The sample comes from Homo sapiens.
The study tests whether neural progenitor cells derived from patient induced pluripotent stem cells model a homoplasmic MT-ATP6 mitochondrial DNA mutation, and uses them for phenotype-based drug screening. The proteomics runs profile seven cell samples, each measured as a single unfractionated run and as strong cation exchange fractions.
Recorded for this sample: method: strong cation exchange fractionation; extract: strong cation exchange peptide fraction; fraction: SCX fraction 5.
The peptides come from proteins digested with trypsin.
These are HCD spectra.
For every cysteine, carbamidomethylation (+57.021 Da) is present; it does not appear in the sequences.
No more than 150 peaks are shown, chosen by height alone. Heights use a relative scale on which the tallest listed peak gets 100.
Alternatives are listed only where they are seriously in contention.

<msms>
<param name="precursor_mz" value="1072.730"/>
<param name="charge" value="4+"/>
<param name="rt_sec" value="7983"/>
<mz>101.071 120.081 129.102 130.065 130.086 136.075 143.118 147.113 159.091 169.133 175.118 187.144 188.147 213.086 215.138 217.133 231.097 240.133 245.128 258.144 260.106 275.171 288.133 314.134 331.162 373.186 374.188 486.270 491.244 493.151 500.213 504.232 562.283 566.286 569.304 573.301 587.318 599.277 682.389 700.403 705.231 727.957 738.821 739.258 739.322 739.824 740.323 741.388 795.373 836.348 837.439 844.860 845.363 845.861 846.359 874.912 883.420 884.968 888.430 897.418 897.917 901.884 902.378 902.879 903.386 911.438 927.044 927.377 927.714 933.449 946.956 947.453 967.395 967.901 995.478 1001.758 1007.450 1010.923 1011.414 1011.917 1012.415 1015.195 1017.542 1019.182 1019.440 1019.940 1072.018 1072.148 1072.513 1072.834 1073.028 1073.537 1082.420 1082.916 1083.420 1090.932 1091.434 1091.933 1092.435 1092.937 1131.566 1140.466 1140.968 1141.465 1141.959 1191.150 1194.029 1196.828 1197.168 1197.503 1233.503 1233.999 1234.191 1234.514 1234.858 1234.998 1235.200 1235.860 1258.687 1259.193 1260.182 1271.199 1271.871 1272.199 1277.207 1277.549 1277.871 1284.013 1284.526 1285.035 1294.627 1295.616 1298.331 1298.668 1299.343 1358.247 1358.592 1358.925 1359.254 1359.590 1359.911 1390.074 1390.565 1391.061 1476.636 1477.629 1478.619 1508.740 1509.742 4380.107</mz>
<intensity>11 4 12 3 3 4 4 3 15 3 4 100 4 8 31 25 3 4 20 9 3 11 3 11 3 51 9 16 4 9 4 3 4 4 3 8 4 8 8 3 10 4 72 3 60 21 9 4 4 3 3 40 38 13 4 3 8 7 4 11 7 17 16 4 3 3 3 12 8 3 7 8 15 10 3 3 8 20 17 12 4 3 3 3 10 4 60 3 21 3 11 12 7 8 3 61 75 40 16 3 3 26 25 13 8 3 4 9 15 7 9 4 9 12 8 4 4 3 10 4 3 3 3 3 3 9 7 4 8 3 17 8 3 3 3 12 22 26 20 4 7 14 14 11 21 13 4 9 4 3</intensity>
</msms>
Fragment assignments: 147.113 is y1 | 275.171 is y2 | 491.244 is y4 | 562.283 is y5 | 1007.450 is y8 | 504.232 is y8++ | 1476.636 is y12 | 738.821 is y12++ | 844.860 is y14++ | 901.884 is y15++ | 967.395 is y16++ | 1010.923 is y17++ | 1090.932 is y18++ | 1140.466 is y19++ | 1233.503 is y20++ | 1284.013 is y21++ | 1390.074 is y23++ | 927.044 is y23+++ | 1234.191 is y31+++ | 1358.247 is y34+++ | 215.138 is b2 | 587.318 is b5 | 700.403 is b6 | 1508.740 is b13 | 911.438 is b16++ | 129.102 is y1-H2O | 130.086 is y1-NH3 | 258.144 is y2-NH3 | 836.348 is y14-NH3++ | 1082.420 is y18-NH3++ | 569.304 is b5-H2O | 682.389 is b6-H2O | 995.478 is b17-H2O++ | 187.144 is a2 | 213.086 is int(PD) | 217.133 is int(PF-CO) | 245.128 is int(PF) | 260.106 is int(VC) | 288.133 is int(TW) | 314.134 is int(PDT) | 373.186 is int(PFQ) | 486.270 is int(LPFQ) | 493.151 is int(CSMN) | 500.213 is int(PDTW) | 573.301 is int(PFQLS) | 599.277 is int(PDTWV) | 101.071 is Imm-Q | 120.081 is Imm-F | 136.075 is Imm-Y | 159.091 is Imm-W | 188.147 is a2 isotope | 374.188 is int(PFQ) isotope | 739.322 is y12++ isotope | 739.824 is y12++ 2nd isotope | 740.323 is y12++ 3rd isotope | 845.363 is y14++ isotope | 845.861 is y14++ 2nd isotope | 846.359 is y14++ 3rd isotope | 902.378 is y15++ isotope | 902.879 is y15++ 2nd isotope | 903.386 is y15++ 3rd isotope | 927.377 is y23+++ isotope | 927.714 is y23+++ 2nd isotope | 967.901 is y16++ isotope | 1082.916 is y18-NH3++ isotope | 1083.420 is y18-NH3++ 2nd isotope | 1091.434 is y18++ isotope | 1091.933 is y18++ 2nd isotope | 1092.435 is y18++ 3rd isotope | 1140.968 is y19++ isotope | 1141.465 is y19++ 2nd isotope | 1141.959 is y19++ 3rd isotope | 1233.999 is y20++ isotope | 1358.592 is y34+++ isotope | 1358.925 is y34+++ 2nd isotope | 1359.254 is y34+++ 3rd isotope | 1390.565 is y23++ isotope | 1391.061 is y23++ 2nd isotope | 1477.629 is y12 isotope | 1509.742 is b13 isotope
Match: TLPFQLSSVEKDYPDTWVCSMNPDPEQDRCEASEQK at M+1 (90%)
Mods: only the fixed ones
Matched intensity: 73%
Backbone bonds with an ion: 18 of 35
Protein: ATPase MORC2 (MORC2, Q9Y6X9)
Location: 507-542
Organism: Homo sapiens